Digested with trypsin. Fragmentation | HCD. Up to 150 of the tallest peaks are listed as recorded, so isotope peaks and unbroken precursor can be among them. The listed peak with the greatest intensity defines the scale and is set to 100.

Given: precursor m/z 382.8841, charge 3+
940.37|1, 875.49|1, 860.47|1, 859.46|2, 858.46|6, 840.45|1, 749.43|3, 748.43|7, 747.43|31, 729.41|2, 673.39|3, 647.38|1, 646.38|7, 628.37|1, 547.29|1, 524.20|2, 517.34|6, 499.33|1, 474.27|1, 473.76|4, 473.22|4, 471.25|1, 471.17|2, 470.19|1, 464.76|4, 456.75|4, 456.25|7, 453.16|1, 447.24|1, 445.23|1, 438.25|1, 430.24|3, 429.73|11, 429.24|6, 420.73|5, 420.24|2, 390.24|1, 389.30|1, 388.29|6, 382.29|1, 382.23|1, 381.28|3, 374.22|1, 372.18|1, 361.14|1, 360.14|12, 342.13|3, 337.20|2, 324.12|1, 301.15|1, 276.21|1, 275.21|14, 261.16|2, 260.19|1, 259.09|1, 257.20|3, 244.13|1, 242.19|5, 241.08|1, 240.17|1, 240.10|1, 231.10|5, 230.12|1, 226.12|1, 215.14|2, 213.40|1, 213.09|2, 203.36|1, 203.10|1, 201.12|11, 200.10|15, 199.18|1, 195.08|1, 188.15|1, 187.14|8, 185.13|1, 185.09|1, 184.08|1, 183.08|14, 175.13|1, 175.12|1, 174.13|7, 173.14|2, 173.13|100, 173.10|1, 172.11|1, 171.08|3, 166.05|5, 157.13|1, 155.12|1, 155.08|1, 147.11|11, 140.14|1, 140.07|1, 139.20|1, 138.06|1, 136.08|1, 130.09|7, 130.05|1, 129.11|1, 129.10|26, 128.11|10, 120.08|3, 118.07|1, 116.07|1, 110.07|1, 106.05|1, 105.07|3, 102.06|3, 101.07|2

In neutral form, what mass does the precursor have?
Neutral mass = 3 × (m/z − 1.00728) = 1145.630 Da.

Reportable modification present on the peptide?
Nope.

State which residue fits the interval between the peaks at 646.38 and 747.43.
Spacing 101.05 -> threonine (T), residue mass 101.05.

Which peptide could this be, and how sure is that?
- SIAQTEEIKK (confident, 99%)

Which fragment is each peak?
Q immonium 101.07, E immonium 102.06, y1-18 129.10, y1-17 130.09, y1 147.11, IA-28 internal 157.13, AQ-28 internal 172.11, a2 173.13, a2+i 174.13, IA internal 185.13, AQ internal 200.10, b2 201.12, TE-28 internal 203.10, TE-18 internal 213.09, QT internal 230.12, TE internal 231.10, EE-18 internal 241.08, IK internal 242.19, y2-18 257.20, EE internal 259.09, y2 275.21, y2+i 276.21, AQT internal 301.15, TEE-18 internal 342.13, TEE internal 360.14, TEE internal+i 361.14, y6^2 374.22, y3 388.29, y3+i 389.30, y7-18^2 429.24, y7-17^2 429.73, y7-17^2+i 430.24, y7^2 438.25, y8-18^2 464.76, TEEI internal 473.22, y8^2 473.76, y8^2+i 474.27, y4-18 499.33, y4 517.34, y5-18 628.37, y5 646.38, y5+i 647.38, y6-18 729.41, y6 747.43, y6+i 748.43, y6+2i 749.43, y7-17 858.46, y7-17+i 859.46, y7-17+2i 860.47, y7 875.49

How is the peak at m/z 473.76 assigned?
It is y8^2 at m/z 473.76: the last 8 residues (AQTEEIKK), charge 2+.

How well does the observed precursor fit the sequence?
The computed m/z is 382.8837; the error is therefore +1.1 ppm.